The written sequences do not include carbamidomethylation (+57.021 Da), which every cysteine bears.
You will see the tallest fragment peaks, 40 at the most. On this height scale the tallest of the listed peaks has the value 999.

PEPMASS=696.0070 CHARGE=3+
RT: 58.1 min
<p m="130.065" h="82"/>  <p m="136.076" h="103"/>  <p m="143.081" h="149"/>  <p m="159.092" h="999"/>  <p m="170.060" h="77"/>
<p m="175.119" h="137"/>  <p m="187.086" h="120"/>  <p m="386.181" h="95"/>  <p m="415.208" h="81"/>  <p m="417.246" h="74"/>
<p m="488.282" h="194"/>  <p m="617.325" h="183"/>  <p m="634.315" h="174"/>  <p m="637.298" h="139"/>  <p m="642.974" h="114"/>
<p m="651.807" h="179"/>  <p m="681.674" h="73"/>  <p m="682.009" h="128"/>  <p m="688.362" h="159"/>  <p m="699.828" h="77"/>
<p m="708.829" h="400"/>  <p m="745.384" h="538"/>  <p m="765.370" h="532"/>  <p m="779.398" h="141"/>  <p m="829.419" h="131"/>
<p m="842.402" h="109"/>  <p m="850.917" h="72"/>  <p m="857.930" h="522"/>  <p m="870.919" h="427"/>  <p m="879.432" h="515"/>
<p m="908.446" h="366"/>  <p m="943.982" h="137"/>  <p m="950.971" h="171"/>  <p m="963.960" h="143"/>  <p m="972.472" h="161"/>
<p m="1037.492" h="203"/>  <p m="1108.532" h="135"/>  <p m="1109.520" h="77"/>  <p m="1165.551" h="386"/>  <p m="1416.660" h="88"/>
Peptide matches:
1. AAWGK[Carbamyl]IGGHGAEYGAEALER, probable
PTMs: carbamylation on K5 | Chemical formula: C91H136N28O29 | Calculated mass: 2085.0028 Da | Error: -1.7 ppm
Fragment annotation: 175.119 = y1; 417.246 = y3; 488.282 = y4; 617.325 = y5; 688.362 = y6; 745.384 = y7; 908.446 = y8; 1037.492 = y9; 1108.532 = y10; 1165.551 = y11; 651.807 = y12++; 1416.660 = y14; 708.829 = y14++; 765.370 = y15++; 850.917 = y16++; 879.432 = y17++; 972.472 = y18++; 143.081 = b2; 386.181 = b4; 699.828 = b14++; 842.402 = y16-NH3++; 870.919 = y17-NH3++; 963.960 = y18-NH3++; 415.208 = internal WGK[Carbamyl]; 136.076 = imm Y; 159.092 = imm W

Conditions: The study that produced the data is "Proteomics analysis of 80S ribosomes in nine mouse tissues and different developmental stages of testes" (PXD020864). Origin (species): Mus musculus. Recorded for this sample: material: liver; time: adult; extract: 80S ribosome (monosome) proteins. Enzyme: trypsin. The instrument in this experiment was Orbitrap Fusion Lumos; ions were fragmented by HCD.